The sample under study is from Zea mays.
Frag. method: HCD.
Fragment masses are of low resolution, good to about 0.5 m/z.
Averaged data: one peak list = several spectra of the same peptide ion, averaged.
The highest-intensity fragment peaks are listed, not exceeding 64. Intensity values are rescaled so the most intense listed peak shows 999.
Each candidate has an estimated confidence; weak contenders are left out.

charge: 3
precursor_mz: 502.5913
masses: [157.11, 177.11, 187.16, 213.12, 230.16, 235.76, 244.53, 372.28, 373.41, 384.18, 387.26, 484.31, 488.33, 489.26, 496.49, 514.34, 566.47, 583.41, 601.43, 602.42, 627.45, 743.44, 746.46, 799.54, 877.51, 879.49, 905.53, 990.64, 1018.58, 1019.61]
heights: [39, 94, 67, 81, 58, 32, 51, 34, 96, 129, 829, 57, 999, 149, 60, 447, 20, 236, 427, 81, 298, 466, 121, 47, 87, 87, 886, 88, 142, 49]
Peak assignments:
y(1)-H2O	157.11
b(3)-NH3	384.18
y(3)	387.26
y(4)	488.33
y(4) iso1	489.26
b(4)	514.34
y(5)-H2O	583.41
y(5)	601.43
y(5) iso1	602.42
b(5)	627.45
y(6)-H2O	746.46
a(7)	877.51
y(7)	879.49
b(7)	905.53
a(8)	990.64
b(8)	1018.58
b(8) iso1	1019.61
Likeliest peptide: DREILDYLTPDR (prob. 0.90)
Monoisotopic mass: 1504.7522 Da
Bond coverage: 5 of 11
Protein match: DNA-directed RNA polymerase subunit beta'' (rpoC2, P16025)